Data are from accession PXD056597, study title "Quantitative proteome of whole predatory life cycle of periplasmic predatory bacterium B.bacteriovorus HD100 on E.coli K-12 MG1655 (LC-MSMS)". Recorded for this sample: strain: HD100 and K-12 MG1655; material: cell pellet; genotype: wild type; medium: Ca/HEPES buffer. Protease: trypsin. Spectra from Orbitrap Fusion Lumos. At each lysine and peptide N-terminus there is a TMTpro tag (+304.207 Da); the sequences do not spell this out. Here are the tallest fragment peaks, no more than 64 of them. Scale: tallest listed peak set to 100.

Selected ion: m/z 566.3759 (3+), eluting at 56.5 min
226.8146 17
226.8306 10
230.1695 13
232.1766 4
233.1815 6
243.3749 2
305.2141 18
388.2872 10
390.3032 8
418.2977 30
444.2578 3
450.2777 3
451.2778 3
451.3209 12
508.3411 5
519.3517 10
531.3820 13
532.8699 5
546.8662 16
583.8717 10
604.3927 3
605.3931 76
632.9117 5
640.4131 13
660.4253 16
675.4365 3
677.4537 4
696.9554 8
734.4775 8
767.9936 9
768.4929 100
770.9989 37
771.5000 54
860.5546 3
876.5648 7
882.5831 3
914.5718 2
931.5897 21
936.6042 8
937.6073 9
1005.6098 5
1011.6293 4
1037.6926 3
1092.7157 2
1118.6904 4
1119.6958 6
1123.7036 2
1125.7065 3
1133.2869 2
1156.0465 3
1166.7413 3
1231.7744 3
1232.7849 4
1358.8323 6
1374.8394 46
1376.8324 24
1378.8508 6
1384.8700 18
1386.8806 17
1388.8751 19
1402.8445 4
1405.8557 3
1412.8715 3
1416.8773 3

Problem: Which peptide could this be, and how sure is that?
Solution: LIEKPGK, probability 0.99

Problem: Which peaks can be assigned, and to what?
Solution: 305.2141 = cleaved tag | 390.3032 = a1 | 418.2977 = b1 | 451.3209 = y1 | 508.3411 = y2 | 519.3517 = y4^2 | 531.3820 = b2 | 546.8662 = b4^2 | 583.8717 = y5^2 | 605.3931 = y3 | 640.4131 = y6^2 | 660.4253 = b3 | 675.4365 = int(IEK) | 1037.6926 = y4 | 1092.7157 = b4 | 1166.7413 = y5

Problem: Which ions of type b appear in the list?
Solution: b1, b2, b3 and b4.

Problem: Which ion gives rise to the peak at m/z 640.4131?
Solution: mz=640.4131; ion=y6^2; description=the last 6 residues (IEKPGK), charge 2+